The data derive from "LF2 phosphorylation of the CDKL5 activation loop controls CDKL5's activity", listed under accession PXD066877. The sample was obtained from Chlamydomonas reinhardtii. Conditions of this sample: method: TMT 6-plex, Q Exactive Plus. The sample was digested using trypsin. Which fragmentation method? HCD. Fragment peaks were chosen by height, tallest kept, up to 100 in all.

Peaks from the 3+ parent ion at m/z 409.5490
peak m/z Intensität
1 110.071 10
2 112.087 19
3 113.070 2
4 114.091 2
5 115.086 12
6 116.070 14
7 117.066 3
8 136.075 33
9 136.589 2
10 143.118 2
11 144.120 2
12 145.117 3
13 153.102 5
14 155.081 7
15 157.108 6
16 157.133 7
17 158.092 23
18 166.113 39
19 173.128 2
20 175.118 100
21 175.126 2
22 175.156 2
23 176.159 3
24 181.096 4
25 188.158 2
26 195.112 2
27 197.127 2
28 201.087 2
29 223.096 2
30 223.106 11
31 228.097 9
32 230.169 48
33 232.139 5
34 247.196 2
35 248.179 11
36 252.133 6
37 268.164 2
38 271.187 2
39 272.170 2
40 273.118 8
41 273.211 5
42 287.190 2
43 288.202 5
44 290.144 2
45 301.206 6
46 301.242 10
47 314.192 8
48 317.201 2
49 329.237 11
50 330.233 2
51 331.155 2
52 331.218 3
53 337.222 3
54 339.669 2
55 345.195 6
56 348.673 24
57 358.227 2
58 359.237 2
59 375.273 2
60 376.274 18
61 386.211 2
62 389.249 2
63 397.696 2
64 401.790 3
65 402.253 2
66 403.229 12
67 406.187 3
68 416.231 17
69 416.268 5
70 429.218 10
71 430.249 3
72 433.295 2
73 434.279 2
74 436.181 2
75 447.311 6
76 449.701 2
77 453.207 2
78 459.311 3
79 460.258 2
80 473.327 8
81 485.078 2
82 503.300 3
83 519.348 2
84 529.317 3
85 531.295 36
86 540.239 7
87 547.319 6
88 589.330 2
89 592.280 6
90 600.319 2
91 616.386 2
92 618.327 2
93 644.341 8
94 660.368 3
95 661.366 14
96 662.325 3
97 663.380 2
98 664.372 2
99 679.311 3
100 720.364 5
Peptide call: [TMT6plex]-VSDSYDRR (confident)
Monoisotopic mass: 1225.6254 Da
Explained intensity: 54%
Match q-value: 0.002
Observed mass: 1225.625 Da
Stretches of unproven order: Y5-D6
Annotation:
mz,ion
175.12,y1
230.17,cleaved tag
166.11,y2(2+)
531.30,b3
136.08,Imm-Y
348.67,y5(2+)
158.09,y1-NH3
112.09,Imm-R-NH3
329.24,b1
301.24,a1
429.22,y3-NH3
314.19,y2-NH3
157.11,y1-H2O
592.28,y4-NH3
416.27,b2
331.22,y2
406.19,y6(2+)
679.31,y5-NH3
503.30,a3
618.33,b4
449.70,y7(2+)
339.67,y5-H2O(2+)
600.32,b4-H2O